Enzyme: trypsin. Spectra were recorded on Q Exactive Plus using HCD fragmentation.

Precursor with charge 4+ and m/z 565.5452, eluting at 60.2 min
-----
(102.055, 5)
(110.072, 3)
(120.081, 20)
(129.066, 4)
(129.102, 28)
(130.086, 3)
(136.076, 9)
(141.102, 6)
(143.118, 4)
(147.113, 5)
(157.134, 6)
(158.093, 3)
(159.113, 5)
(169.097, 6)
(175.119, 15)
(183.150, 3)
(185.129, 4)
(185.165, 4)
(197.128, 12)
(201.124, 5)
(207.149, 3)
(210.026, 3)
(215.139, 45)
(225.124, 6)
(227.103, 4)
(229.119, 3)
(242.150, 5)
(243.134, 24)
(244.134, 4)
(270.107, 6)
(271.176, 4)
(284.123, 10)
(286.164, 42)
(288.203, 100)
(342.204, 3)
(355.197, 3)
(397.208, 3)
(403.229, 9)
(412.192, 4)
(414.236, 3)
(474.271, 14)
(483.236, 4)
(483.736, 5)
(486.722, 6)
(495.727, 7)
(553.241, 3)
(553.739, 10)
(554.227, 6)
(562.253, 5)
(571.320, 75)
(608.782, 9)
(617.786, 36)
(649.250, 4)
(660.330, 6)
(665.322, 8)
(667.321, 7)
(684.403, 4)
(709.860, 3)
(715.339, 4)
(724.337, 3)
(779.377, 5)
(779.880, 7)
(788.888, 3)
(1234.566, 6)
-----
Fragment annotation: y1 +R = 175.119 | y2 +I = 288.203 | y3 +D = 403.229 | y4 +A = 474.271 | y5 +P = 571.320 | y5^2 = 286.164 | y6 +I = 684.403 | b2 +EI = 243.134 | b3 +V = 342.204 | b6 +PGD(ca) = 649.250 | y1-NH3 = 158.093 | y2-NH3 = 271.176 | b2-H2O = 225.124 | b15-H2O^2 = 779.377 | a1 = 102.055 | a2 = 215.139 | int PA-CO = 141.102 | int PA = 169.097 | int VP = 197.128 | int VE-CO = 201.124 | int VE = 229.119 | int PAD = 284.123 | int IPAD = 397.208 | int GDKI = 414.236 | b15-H2O^2+i = 779.880
Best match: EIVPGDLVEVSVGDKIPADIR and a calcium ion in place of two protons (+37.947 Da), position not fixed by the fragments, probability 40%; else anything else, probability 60%
Neutral mass: 2258.152 Da